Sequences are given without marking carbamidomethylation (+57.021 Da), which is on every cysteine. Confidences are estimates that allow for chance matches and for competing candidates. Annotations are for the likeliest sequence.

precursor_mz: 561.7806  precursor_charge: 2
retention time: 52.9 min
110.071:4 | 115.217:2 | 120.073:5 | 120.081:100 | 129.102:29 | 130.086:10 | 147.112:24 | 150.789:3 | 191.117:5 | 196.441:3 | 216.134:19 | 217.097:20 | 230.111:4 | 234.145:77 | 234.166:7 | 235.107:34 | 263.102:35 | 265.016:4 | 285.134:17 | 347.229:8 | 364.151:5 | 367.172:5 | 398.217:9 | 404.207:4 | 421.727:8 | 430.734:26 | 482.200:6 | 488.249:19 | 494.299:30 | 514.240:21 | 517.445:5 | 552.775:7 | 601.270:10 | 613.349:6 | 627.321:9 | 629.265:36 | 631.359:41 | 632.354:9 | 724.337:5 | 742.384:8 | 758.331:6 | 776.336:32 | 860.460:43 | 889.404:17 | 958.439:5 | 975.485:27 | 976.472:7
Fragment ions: 120.081 (imm(F)), 234.145 (y2), 860.460 (y7), 631.359 (y5), 629.265 (b5), 263.102 (b2), 235.107 (a2), 776.336 (b6), 494.299 (y4), 129.102 (y1-H2O), 975.485 (y8), 430.734 (y7 2+), 147.112 (y1), 514.240 (internal TQHF), 216.134 (y2-H2O), 488.249 (y8 2+), 285.134 (internal HF), 130.086 (y1-NH3), 601.270 (a5), 398.217 (internal HFI), 742.384 (y6-NH3), 347.229 (y3), 421.727 (y7-H2O 2+), 552.775 (p-H2O 2+), 613.349 (y5-H2O), 758.331 (b6-H2O), 482.200 (internal DTQH), 364.151 (b3), 958.439 (b8-H2O), 367.172 (internal TQH), 110.071 (imm(H))
Rank 1: FDTQHFISK (99%)
Chemical formula: C52H75N13O15; Calculated mass: 1121.5506 Da; Mass error: -3.5 ppm; Explained intensity: 86%; Bonds covered: 8 of 8; Protein: HEAT repeat-containing protein 1 (HEATR1, Q9H583); Position in protein: 2005-2013; Measured neutral mass: 1121.547 Da; Stretches of unproven order: none

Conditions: Sample origin: Homo sapiens. Acquired with HCD fragmentation.